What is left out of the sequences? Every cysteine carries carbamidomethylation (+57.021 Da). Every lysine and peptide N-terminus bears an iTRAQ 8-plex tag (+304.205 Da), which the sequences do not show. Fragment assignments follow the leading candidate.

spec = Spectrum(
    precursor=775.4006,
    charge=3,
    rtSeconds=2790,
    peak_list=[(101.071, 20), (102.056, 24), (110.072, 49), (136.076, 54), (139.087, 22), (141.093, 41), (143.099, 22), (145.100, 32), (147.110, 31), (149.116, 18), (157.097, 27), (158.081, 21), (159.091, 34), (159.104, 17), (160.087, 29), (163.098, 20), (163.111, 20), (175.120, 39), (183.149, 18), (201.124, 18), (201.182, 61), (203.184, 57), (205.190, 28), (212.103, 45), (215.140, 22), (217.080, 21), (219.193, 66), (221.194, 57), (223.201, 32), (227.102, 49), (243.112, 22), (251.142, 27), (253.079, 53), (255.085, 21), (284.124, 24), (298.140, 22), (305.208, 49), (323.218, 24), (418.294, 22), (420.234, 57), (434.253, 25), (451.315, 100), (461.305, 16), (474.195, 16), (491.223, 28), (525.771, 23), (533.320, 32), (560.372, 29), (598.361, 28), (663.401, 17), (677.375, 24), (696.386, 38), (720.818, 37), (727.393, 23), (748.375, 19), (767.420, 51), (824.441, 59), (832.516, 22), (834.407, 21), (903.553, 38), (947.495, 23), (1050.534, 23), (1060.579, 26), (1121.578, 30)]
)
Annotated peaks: 102.056 is imm. E | 136.076 is imm. Y | 284.124 is int. GPE | 298.140 is int. PEA | 305.208 is cleaved tag | 420.234 is b1 | 451.315 is y1 | 533.320 is b2 | 696.386 is b3 | 727.393 is y3 | 767.420 is b4 | 824.441 is b5 | 1050.534 is b7 | 1121.578 is b8
Peptide matches:
1) DIYAGPEAFSEIEM(+15.99)K: near certain, 99%
Mods: oxidation on M14
Precursor error: -2.9 ppm
Explained intensity: 28%
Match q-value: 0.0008
Residues whose order the peaks leave open: P6-E7, F9-I12, E13-M14

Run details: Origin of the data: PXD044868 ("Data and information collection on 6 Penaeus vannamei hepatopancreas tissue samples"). Sample source (organism): Penaeus vannamei. Proteins were subjected to digestion with trypsin. Which instrument? Q Exactive HF.